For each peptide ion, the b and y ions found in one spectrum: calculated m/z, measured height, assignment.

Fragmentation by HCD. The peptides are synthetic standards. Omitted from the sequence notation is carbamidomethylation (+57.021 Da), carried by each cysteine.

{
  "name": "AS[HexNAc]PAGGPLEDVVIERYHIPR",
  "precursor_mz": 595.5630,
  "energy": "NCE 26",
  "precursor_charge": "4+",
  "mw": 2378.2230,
  "mz_values": [591.841, 641.375, 673.365, 698.888, 763.410, 868.478, 896.989, 925.500, 961.018, 1009.545],
  "intensity_values": [200, 200, 9999, 200, 200, 600, 500, 1700, 600, 700],
  "label": ["y9^2+", "y10^2+", "y18^3+", "y11^2+", "y12^2+", "y14^2+", "y15^2+", "y16^2+", "y17^2+", "y18^2+"]
}

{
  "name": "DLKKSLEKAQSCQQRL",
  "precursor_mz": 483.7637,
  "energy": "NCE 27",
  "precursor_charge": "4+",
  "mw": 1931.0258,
  "mz_values": [132.102, 229.118, 272.664, 288.203, 352.679, 396.195, 407.737, 410.235, 416.262, 463.578, 485.308, 506.264, 507.303, 525.947, 544.320, 559.790, 568.646, 571.332, 600.984, 606.340, 614.848, 624.312, 680.854, 694.864, 704.351, 724.370, 791.383],
  "intensity_values": [1300, 1200, 300, 1700, 900, 600, 400, 1500, 9398, 2099, 500, 1300, 500, 600, 9999, 600, 6498, 1700, 1100, 1400, 2199, 2199, 700, 1800, 1999, 1000, 800],
  "label": ["y1", "b2", "y4^2+", "y2", "y5^2+", "y6^2+", "b7^2+", "b11^3+", "y3", "b12^3+", "b4", "b13^3+", "b9^2+", "y13^3+", "y4", "y9^2+", "y14^3+", "b10^2+", "b15^3+", "y15^3+", "b11^2+", "y10^2+", "y11^2+", "b12^2+", "y5", "y12^2+", "y6"]
}

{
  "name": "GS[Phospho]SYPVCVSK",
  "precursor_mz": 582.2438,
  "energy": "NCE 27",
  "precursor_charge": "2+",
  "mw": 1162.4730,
  "mz_values": [147.113, 225.027, 234.145, 333.213, 345.186, 426.718, 493.244, 592.312, 689.365, 852.428, 939.460],
  "intensity_values": [200, 100, 600, 200, 800, 400, 700, 500, 9999, 1100, 200],
  "label": ["y1", "b2", "y2", "y3", "y6^2+", "y7^2+", "y4", "y5", "y6", "y7", "y8"]
}

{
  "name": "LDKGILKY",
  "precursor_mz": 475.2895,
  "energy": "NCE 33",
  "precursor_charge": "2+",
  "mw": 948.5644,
  "mz_values": [182.081, 229.118, 310.176, 357.213, 361.234, 384.753, 414.235, 418.747, 423.260, 527.319, 536.344, 593.366, 640.403, 721.461, 768.498, 836.488],
  "intensity_values": [9999, 2800, 7597, 1700, 5400, 600, 5400, 4099, 2800, 8197, 500, 4399, 4199, 3401, 700, 3300],
  "label": ["y1", "b2", "y2", "b3", "y6^2+", "b7^2+", "b4", "y7^2+", "y3", "b5", "y4", "y5", "b6", "y6", "b7", "y7"]
}

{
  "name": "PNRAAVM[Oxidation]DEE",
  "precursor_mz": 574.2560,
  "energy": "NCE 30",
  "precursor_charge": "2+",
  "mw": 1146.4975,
  "mz_values": [148.060, 277.103, 305.177, 368.204, 378.695, 436.208, 439.241, 500.729, 510.278, 539.165, 609.347, 638.234, 756.382, 871.409, 1000.452, 1050.452],
  "intensity_values": [2500, 700, 400, 900, 1700, 9999, 800, 4199, 2700, 900, 5297, 500, 3200, 2600, 1400, 700],
  "label": ["y1", "y2", "b6^2+", "b3", "b7^2+", "b8^2+", "b4", "b9^2+", "b5", "y4", "b6", "y5", "b7", "b8", "b9", "y9"]
}

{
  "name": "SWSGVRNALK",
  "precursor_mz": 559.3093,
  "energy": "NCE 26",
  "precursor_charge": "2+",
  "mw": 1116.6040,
  "mz_values": [147.113, 260.197, 274.119, 361.151, 422.754, 429.714, 445.277, 486.257, 515.793, 601.378, 673.342, 757.468, 787.385, 844.500, 858.422, 971.506],
  "intensity_values": [5297, 1200, 5400, 600, 3000, 1300, 200, 200, 1300, 1000, 200, 2500, 300, 9999, 3000, 7797],
  "label": ["y1", "y2", "b2", "b3", "y8^2+", "b8^2+", "y4", "b9^2+", "y9^2+", "y5", "b6", "y7", "b7", "y8", "b8", "b9"]
}

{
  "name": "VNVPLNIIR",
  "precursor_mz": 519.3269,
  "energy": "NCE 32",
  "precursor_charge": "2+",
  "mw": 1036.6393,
  "mz_values": [175.119, 214.119, 288.203, 313.187, 363.237, 401.287, 412.771, 515.330, 628.414, 725.467, 824.535, 938.578],
  "intensity_values": [500, 7201, 300, 600, 1600, 100, 300, 600, 800, 9999, 1300, 400],
  "label": ["y1", "b2", "y2", "b3", "y6^2+", "y3", "y7^2+", "y4", "y5", "y6", "y7", "y8"]
}

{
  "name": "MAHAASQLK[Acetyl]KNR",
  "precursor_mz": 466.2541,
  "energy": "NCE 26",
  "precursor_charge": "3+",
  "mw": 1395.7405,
  "mz_values": [175.119, 203.085, 209.132, 289.162, 294.185, 340.144, 349.158, 350.727, 411.181, 414.756, 417.257, 458.272, 482.218, 493.791, 529.309, 569.250, 587.362, 597.839, 633.357, 697.309, 700.446, 810.393, 915.537, 986.574, 1057.611],
  "intensity_values": [435, 870, 217, 870, 435, 2609, 217, 652, 652, 217, 2173, 1087, 435, 2826, 9999, 217, 1957, 6523, 3479, 652, 1087, 435, 217, 435, 217],
  "label": ["y1", "b2", "y3^2+", "y2", "y4^2+", "b3", "b7^2+", "y5^2+", "b4", "y6^2+", "y3", "y7^2+", "b5", "y8^2+", "y9^2+", "b6", "y4", "y10^2+", "y11^2+", "b7", "y5", "b8", "y7", "y8", "y9"]
}

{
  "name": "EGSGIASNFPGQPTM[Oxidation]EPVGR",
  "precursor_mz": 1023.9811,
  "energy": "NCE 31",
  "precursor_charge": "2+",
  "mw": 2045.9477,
  "mz_values": [175.119, 232.140, 274.103, 331.125, 428.262, 444.209, 515.246, 557.304, 592.790, 704.340, 716.321, 863.389, 902.440, 1030.499, 1087.520, 1184.573, 1331.641, 1445.684, 1532.716, 1603.753],
  "intensity_values": [1177, 1177, 392, 980, 3725, 784, 392, 784, 980, 392, 392, 980, 6274, 392, 784, 9999, 1177, 980, 1372, 1372],
  "label": ["y1", "y2", "b3", "b4", "y4", "b5", "b6", "y5", "y11^2+", "y6", "b8", "b9", "y8", "y9", "y10", "y11", "y12", "y13", "y14", "y15"]
}

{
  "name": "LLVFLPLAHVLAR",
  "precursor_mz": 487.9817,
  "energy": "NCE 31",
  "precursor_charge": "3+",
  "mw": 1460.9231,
  "mz_values": [175.119, 227.175, 246.156, 298.187, 326.244, 333.706, 359.240, 390.248, 438.774, 458.309, 495.316, 568.851, 595.367, 618.385, 666.405, 674.927, 779.489, 876.541, 989.625],
  "intensity_values": [100, 3100, 100, 200, 300, 500, 300, 300, 9999, 400, 2300, 800, 800, 800, 1100, 100, 500, 3899, 300],
  "label": ["y1", "b2", "y2", "y5^2+", "b3", "y6^2+", "y3", "y7^2+", "y8^2+", "y4", "y9^2+", "y10^2+", "y5", "y11^2+", "y6", "y12^2+", "y7", "y8", "y9"]
}

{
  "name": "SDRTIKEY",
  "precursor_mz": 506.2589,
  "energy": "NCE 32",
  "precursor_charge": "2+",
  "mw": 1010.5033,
  "mz_values": [182.081, 203.066, 311.124, 351.201, 359.167, 405.229, 415.722, 439.219, 460.215, 462.743, 573.299, 701.394, 830.437],
  "intensity_values": [3798, 300, 400, 500, 900, 800, 9999, 1000, 1500, 100, 6098, 8100, 1800],
  "label": ["y1", "b2", "y2", "b6^2+", "b3", "y6^2+", "b7^2+", "y3", "b4", "y7^2+", "b5", "b6", "b7"]
}

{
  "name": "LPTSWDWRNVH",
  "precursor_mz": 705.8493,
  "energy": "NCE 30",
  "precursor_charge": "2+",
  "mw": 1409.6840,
  "mz_values": [156.077, 211.144, 312.192, 525.289, 550.257, 600.781, 628.315, 649.307, 700.330, 711.369, 826.395, 1012.475, 1099.507, 1200.554, 1255.622, 1297.607],
  "intensity_values": [6000, 1200, 700, 700, 1100, 1800, 600, 9999, 700, 3300, 2099, 1200, 2700, 3701, 2199, 800],
  "label": ["y1", "b2", "b3", "y4", "y8^2+", "y9^2+", "b10^2+", "y10^2+", "b6", "y5", "y6", "y7", "y8", "y9", "b10", "y10"]
}